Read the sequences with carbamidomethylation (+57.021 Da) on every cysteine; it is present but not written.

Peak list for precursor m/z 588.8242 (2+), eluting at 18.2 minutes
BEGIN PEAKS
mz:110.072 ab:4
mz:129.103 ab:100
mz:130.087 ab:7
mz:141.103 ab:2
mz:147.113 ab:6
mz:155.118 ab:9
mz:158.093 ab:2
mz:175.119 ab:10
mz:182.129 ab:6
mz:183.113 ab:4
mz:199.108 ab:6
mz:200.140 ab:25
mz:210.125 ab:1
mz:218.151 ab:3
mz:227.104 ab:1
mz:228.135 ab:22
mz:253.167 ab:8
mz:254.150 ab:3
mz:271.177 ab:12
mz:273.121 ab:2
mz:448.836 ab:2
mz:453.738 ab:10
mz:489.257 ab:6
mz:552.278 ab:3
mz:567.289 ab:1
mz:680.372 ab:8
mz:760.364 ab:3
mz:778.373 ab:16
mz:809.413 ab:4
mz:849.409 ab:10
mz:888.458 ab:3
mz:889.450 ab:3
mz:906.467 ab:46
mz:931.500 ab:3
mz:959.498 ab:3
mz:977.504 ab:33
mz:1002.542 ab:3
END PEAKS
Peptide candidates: not identified
Observed mass: 1175.634 Da

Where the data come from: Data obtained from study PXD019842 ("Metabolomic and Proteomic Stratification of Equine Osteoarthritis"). The sample under study is from Equus caballus. Sample details: material: synovial fluid; extract: native (no depletion). Proteolytic enzyme: trypsin. Acquisition instrument: Q Exactive.